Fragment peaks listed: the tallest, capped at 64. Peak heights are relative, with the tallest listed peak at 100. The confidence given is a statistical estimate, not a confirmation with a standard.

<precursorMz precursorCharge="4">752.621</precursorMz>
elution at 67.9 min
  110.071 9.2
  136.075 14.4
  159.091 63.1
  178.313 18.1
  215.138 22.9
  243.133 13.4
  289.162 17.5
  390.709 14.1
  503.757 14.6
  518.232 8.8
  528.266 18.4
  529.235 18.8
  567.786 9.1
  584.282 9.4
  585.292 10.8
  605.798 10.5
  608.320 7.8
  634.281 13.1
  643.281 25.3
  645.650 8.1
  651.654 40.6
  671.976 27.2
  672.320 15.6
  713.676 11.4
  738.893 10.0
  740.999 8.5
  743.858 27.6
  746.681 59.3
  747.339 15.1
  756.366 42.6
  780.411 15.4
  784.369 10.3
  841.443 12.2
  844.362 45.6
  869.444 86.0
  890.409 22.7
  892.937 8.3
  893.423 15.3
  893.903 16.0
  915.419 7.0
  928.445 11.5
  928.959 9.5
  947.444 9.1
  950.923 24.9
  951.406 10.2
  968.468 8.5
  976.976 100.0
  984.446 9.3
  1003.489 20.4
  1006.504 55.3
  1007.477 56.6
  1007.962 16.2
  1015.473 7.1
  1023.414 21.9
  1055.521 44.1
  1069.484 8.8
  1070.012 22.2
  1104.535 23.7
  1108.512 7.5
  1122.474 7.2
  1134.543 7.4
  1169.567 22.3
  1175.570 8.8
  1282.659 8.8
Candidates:
1. RDAADNILWPATGDSAALYPEPVHNTGR (prob. 90%)
Chemical formula: C131H199N39O43
Calculated mass: 3006.4584 Da
Share of listed intensity explained: 51%
Ions assigned:
immonium H	110.07
immonium Y	136.08
immonium W	159.09
y7^2+	390.71
y9^2+	503.76
b9^2+	528.27
b5	529.24
b10-18^2+	567.79
y5	584.28
y10^2+	585.29
b6	643.28
y19^3+	651.65
y20^3+	713.68
b7	756.37
y7	780.41
b8	869.44
y17^2+	892.94
y18^2+	928.45
y19-17^2+	968.47
y19^2+	976.98
y9	1006.50
b9	1055.52
y20^2+	1070.01
y10	1169.57
y11	1282.66

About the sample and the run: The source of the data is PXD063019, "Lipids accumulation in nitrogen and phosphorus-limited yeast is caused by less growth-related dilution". Organisms in this study: Yarrowia lipolytica and Rhodotorula toruloides. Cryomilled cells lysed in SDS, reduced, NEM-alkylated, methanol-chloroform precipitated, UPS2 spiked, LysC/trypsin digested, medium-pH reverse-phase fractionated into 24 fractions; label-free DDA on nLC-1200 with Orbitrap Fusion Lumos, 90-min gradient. Sample details: strain: IFO0880; material: cells; method: label-free data-dependent acquisition, Orbitrap Fusion Lumos. Digestion enzyme: trypsin. Fragmentation: HCD.